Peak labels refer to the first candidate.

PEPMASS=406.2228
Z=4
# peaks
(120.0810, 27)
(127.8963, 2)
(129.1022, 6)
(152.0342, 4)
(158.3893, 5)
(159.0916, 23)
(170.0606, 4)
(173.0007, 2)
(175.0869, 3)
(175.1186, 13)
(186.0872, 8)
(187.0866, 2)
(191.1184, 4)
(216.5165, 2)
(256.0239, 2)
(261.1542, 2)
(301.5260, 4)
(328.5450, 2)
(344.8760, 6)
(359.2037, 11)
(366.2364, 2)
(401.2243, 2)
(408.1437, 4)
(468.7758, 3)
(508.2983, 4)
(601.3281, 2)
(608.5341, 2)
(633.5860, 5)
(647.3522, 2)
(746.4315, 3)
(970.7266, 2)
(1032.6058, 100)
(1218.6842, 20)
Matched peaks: 175.1186 -> y1 +R; 1032.6058 -> y9; 344.8760 -> y9^3; 1218.6842 -> y10 +W; 186.0872 -> b2 +GQ; 508.2983 -> y4-H2O; 601.3281 -> y10-NH3^2; 120.0810 -> immonium F; 159.0916 -> immonium W
Proposed sequence: GQAFWPVRGPTLHR
Probability correct: 90%
Modified residues: none
Monoisotopic mass: 1620.8637 Da
Error: -1.0 ppm
Share of listed intensity explained: 72%
Bond coverage: 4 of 13
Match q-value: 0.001
Protein's organism: Escherichia coli
Order taken from the database: G1-Q2, A3-F4, P6-H13

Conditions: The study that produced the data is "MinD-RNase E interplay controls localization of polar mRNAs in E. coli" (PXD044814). Taxonomy: Escherichia coli. Recorded for this sample: strain: chi1488 (minicell-producing); material: minicells (cell poles); extract: anti-GFP pull-down of MS2-GFP-bound RNA, on-bead tryptic digest. The proteins were cleaved with trypsin. Instrument: Q Exactive Plus. Charge deconvolution was applied to those fragments whose charge was readable.